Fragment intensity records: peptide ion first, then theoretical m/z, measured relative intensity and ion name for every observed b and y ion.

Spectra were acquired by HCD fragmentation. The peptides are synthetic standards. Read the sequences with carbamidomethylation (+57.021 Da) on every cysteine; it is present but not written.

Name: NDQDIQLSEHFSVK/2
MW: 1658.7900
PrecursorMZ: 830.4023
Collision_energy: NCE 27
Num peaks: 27
147.113 22 y_1
230.077 17 b_2
246.181 9 y_2
333.213 25 y_3
358.136 25 b_3
473.163 88 b_4
480.282 19 y_4
537.783 4 y_9^2
586.247 30 b_5
594.325 6 y_10^2
617.341 24 y_5
651.838 8 y_11^2
714.305 19 b_6
715.867 43 y_12^2
746.383 14 y_6
773.381 16 y_13^2
827.389 16 b_7
833.415 87 y_7
946.499 69 y_8
1074.558 100 y_9
1180.523 10 b_10
1187.642 39 y_10
1302.669 45 y_11
1327.591 10 b_11
1414.623 7 b_12
1430.727 4 y_12
1513.692 8 b_13

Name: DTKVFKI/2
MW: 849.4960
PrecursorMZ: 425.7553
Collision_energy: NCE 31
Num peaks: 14
132.102 97 y_1
217.082 25 b_2
260.197 100 y_2
317.718 19 y_5^2
345.177 24 b_3
360.208 18 b_6^2
368.242 58 y_6^2
407.265 46 y_3
444.245 88 b_4
506.334 54 y_4
591.314 48 b_5
634.429 39 y_5
719.409 27 b_6
735.476 11 y_6

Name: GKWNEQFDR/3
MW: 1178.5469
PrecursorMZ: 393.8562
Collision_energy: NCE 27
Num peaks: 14
175.119 38 y_1
186.124 18 b_2
219.111 5 y_3^2
283.140 2 y_4^2
290.146 49 y_2
308.148 9 b_5^2
372.203 6 b_3
437.214 100 y_3
486.246 9 b_4
565.273 21 y_4
615.289 10 b_5
694.315 3 y_5
743.347 1 b_6
808.358 2 y_6

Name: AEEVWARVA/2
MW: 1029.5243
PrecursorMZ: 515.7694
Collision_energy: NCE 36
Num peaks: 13
189.123 3 y_2
201.087 68 b_2
301.674 2 y_5^2
330.130 29 b_3
345.224 10 y_3
416.262 36 y_4
429.198 2 b_4
602.341 100 y_5
701.409 40 y_6
830.452 47 y_7
842.416 2 b_7
941.484 3 b_8
959.495 2 y_8

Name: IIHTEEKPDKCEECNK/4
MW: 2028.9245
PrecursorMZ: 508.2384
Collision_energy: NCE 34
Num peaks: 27
147.113 12 y_1
227.175 7 b_2
261.156 9 y_2
364.234 12 b_3
393.830 11 y_9^3
421.186 11 y_3
465.282 3 b_4
484.202 13 y_7^2
541.716 10 y_8^2
550.229 13 y_4
556.240 7 y_13^3
590.242 88 y_9^2
594.325 7 b_5
601.926 100 y_14^3
639.621 15 y_15^3
654.290 10 y_10^2
676.337 9 b_11^2
679.272 14 y_5
718.811 10 y_11^2
723.367 9 b_6
783.332 10 y_12^2
833.856 35 y_13^2
839.302 21 y_6
902.385 2 y_14^2
967.397 11 y_7
1082.424 5 y_8
1179.477 14 y_9

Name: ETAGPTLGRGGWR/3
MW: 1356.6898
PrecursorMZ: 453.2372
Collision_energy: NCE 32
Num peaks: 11
175.119 24 y_1
231.098 3 b_2
344.686 15 y_6^2
401.228 24 y_7^2
451.751 43 y_8^2
475.241 6 y_4
500.278 73 y_9^2
528.789 100 y_10^2
564.307 81 y_11^2
614.831 9 y_12^2
688.364 1 y_6